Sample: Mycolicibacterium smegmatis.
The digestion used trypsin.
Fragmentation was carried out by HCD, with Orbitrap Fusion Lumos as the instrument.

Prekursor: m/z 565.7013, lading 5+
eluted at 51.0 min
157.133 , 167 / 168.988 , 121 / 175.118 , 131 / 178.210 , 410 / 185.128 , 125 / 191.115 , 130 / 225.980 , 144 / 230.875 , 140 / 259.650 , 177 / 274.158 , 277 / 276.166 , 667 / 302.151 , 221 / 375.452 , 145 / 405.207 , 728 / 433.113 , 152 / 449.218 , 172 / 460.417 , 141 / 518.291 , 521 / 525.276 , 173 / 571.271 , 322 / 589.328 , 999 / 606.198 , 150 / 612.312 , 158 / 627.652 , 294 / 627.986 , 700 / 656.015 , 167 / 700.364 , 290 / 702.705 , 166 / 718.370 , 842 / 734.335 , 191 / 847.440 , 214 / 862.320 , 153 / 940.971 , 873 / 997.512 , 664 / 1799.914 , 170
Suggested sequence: (+57.02)-MIFKVGDTVVYPHHGAALIEAIETR
Probability: 40%
Competing matches: none in contention
Explained peaks: 157.133: internal AL-CO, 175.118: y1, 185.128: internal AL, 259.650: y4^2+, 274.158: a2, 276.166: y2, 302.151: b2, 405.207: y3, 449.218: b3, 518.291: y4, 571.271: internal PHHGAA, 589.328: y5, 627.652: b17^3+, 700.364: y6-H2O, 718.370: y6, 940.971: b17^2+, 997.512: b18^2+